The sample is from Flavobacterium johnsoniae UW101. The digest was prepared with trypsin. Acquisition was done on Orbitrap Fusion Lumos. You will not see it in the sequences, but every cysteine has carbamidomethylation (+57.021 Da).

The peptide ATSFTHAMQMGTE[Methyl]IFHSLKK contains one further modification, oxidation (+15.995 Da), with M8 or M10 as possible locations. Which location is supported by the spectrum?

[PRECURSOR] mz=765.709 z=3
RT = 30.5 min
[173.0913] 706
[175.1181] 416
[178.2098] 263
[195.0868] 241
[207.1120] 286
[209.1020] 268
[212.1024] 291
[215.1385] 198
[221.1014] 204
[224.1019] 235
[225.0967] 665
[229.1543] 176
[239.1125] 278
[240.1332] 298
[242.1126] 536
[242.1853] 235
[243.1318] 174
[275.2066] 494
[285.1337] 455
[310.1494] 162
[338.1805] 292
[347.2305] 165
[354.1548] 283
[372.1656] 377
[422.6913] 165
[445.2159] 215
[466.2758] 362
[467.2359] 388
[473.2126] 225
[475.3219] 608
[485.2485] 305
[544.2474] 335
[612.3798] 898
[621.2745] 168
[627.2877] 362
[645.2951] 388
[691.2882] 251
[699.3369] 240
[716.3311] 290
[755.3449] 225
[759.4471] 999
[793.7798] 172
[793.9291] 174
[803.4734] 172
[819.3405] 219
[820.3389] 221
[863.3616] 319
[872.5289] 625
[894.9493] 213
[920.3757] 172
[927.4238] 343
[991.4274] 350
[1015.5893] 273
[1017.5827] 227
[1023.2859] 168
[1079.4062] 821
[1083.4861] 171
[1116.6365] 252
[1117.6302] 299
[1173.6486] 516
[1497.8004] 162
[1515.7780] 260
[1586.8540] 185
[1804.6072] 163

b8 at 863.3616 and b9 at 991.4274 can be matched with the modification on M8, but not with it on M10. M8 is the site: ATSFTHAM[Oxidation]QMGTE[Methyl]IFHSLKK.

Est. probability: 90%
Interpreted peaks:
173.0913	b2
242.1126	b3-H2O
275.2066	y2
310.1494	int(THA)
338.1805	int(HSL)
354.1548	int(FHS-H2O)
372.1656	int(FHS)
466.2758	int(HSLK)
473.2126	int(SFTH)
475.3219	y4
485.2485	int(IFHS)
612.3798	y5
627.2877	b6-H2O
645.2951	b6
716.3311	b7
759.4471	y6
863.3616	b8
872.5289	y7
927.4238	b9-CH4SO
991.4274	b9
1015.5893	y8
1116.6365	y9
1117.6302	y9 13C
1173.6486	y10